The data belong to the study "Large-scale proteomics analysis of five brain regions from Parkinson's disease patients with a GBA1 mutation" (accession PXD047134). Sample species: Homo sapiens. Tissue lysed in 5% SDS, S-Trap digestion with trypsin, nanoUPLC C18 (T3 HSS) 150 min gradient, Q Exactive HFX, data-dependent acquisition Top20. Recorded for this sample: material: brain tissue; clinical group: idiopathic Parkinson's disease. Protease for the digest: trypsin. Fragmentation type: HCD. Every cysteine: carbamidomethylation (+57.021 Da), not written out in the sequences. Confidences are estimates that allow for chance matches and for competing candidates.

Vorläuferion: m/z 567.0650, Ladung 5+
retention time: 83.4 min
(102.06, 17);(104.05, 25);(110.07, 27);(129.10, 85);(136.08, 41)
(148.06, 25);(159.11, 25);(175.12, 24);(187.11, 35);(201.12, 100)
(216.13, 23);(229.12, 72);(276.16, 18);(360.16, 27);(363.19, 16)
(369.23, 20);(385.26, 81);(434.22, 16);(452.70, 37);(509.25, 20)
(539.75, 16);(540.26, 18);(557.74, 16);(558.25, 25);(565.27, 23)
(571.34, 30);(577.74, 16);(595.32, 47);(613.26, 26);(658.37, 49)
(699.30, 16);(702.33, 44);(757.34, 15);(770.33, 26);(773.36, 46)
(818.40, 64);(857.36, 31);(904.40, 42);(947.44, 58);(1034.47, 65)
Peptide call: HCAYEHDIQALSPQVQQVQDDGHR, low, 60%
Peaks accounted for:
(102.06, 17) = immonium E;(104.05, 25) = ?;(110.07, 27) = immonium H;(129.10, 85) = ?;(136.08, 41) = immonium Y
(148.06, 25) = ?;(159.11, 25) = ?;(175.12, 24) = y1;(187.11, 35) = ?;(201.12, 100) = ?
(216.13, 23) = ?;(229.12, 72) = ?;(276.16, 18) = ?;(360.16, 27) = ?;(363.19, 16) = ?
(369.23, 20) = ?;(385.26, 81) = ?;(434.22, 16) = ?;(452.70, 37) = ?;(509.25, 20) = ?
(539.75, 16) = ?;(540.26, 18) = ?;(557.74, 16) = ?;(558.25, 25) = ?;(565.27, 23) = ?
(571.34, 30) = ?;(577.74, 16) = b9++;(595.32, 47) = ?;(613.26, 26) = b10++;(658.37, 49) = ?
(699.30, 16) = ?;(702.33, 44) = b18+++;(757.34, 15) = ?;(770.33, 26) = ?;(773.36, 46) = ?
(818.40, 64) = ?;(857.36, 31) = ?;(904.40, 42) = ?;(947.44, 58) = ?;(1034.47, 65) = ?
Apparently also in the isolation window: VSECSWPIR [z=2] - 187.11 -> b2, 385.26 -> y3, 571.34 -> y4, 658.37 -> y5, 818.40 -> y6, 947.44 -> y7, 1034.47 -> y8